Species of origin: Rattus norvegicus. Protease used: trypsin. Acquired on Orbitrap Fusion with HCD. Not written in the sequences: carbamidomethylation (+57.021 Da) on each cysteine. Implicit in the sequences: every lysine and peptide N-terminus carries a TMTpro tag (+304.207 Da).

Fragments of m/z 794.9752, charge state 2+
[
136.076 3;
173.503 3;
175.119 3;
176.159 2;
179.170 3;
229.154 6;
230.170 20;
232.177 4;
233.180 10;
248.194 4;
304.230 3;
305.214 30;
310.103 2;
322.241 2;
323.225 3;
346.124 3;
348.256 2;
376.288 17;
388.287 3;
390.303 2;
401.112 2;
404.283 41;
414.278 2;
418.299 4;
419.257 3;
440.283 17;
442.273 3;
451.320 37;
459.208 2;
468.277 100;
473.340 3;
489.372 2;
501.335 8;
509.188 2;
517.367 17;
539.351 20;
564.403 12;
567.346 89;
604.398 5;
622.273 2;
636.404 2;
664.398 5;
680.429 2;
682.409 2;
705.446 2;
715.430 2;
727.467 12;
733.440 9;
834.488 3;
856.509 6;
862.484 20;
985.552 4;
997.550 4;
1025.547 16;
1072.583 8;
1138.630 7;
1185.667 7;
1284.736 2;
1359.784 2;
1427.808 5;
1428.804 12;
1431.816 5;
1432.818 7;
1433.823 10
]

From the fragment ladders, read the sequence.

Precursor neutral mass is 1587.936 Da (m/z 794.9752, charge state 2+).

y series, read from the C-terminus, starting from water plus a proton (19.018):
y1 451.320: +432.302 = K(+304.21)
y2 564.403: +113.083 = L/I
y3 727.467: +163.064 = Y
y4 856.509: +129.042 = E
y5 985.552: +129.043 = E
y6 1072.583: +87.031 = S
y7 1185.667: +113.084 = L/I
Remaining mass between the last y ion and MH+: 403.28 = V with the terminal +304.21

For the b series, read from the N-terminus and start from a proton (1.007):
b1 404.283: +403.276 = V with the terminal +304.21
b2 517.367: +113.084 = L/I
b3 604.398: +87.031 = S
b4 733.440: +129.042 = E
b5 862.484: +129.044 = E
b6 1025.547: +163.063 = Y
b7 1138.630: +113.083 = L/I
From the last b ion to the whole peptide (MH+ - H2O): 432.30 = K(+304.21)

The assignment is VISEEYIK, and calculation gives its mass as 1587.937 Da. The ladders do not distinguish L from I.

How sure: 99%
Peak identities: Imm-Y 136.08; intact tag 305.21; int. SEE 346.12; a1+ 376.29; b1+ 404.28; y1+ 451.32; int. ISEE 459.21; a2+ 489.37; int. SEEY 509.19; b2+ 517.37; y2+ 564.40; b3+ 604.40; a4+ 705.45; b4-H2O+ 715.43; y3+ 727.47; b4+ 733.44; a5+ 834.49; y4+ 856.51; b5+ 862.48; y5+ 985.55; a6+ 997.55; b6+ 1025.55; y6+ 1072.58; b7+ 1138.63; y7+ 1185.67